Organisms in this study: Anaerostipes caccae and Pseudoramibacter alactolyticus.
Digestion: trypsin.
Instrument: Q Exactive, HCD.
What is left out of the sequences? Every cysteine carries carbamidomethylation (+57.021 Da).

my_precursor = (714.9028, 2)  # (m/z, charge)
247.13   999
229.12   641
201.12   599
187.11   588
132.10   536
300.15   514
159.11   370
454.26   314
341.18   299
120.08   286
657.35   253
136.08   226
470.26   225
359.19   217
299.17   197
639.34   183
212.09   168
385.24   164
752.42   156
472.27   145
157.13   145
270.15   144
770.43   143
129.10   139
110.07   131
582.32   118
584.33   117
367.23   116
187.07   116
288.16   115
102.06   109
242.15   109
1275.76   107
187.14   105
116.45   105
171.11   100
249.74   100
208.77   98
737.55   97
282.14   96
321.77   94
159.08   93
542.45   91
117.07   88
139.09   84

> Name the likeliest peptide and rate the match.
SVTALQGIIDAIDL
Conf.: 0.99

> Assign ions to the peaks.
132.10 [y1], 159.08 [int. DA-CO], 159.11 [a2], 171.11 [int. GI], 187.07 [int. DA], 187.11 [b2], 201.12 [int. VT], 229.12 [y2-H2O], 247.13 [y2], 270.15 [b3-H2O], 288.16 [b3], 299.17 [int. LQG], 300.15 [int. IDA], 341.18 [b4-H2O], 359.19 [b4], 385.24 [int. VTAL], 454.26 [b5-H2O], 472.27 [b5], 582.32 [b6-H2O], 639.34 [b7-H2O], 657.35 [b7], 752.42 [b8-H2O], 770.43 [b8]